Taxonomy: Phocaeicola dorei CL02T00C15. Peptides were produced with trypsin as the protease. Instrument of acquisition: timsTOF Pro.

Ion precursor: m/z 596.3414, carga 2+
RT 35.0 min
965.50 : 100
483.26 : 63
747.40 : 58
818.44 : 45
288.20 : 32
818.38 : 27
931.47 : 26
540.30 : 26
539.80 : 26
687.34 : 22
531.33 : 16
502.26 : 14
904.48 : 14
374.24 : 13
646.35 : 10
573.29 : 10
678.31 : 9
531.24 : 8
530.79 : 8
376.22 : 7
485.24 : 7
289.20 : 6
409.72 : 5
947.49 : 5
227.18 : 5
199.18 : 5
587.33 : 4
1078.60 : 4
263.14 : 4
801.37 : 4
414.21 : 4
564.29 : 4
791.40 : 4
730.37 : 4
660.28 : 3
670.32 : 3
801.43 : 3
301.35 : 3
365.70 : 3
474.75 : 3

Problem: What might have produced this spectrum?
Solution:
  IIFATDKDLR | 99%

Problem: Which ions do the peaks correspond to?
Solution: {"a2": 199.18, "b2": 227.18, "y2": 288.20, "b3": 374.24, "y7^2": 409.72, "y8^2": 483.26, "y9-H2O^2": 530.79, "y4": 531.33, "y9^2": 539.80, "y9^2+i": 540.30, "parent-H2O^2": 587.33, "y5": 646.35, "y6-NH3": 730.37, "y6": 747.40, "y7": 818.44, "b8": 904.48, "y8-H2O": 947.49, "y8": 965.50, "y9": 1078.60}

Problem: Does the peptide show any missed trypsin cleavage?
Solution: Missed after K7; count 1.

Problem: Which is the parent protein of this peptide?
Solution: Bifunctional metallophosphatase/5'-nucleotidase (FSA04_01225, A0A5C6LLP8), residues 525 to 534 (not unique: other genes encoding it, 4).

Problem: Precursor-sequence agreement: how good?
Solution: Theoretical m/z 596.3402; mass error +1.9 ppm.

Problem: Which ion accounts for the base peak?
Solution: mz=965.50; ion=y8; description=the last 8 residues (FATDKDLR), charge 1+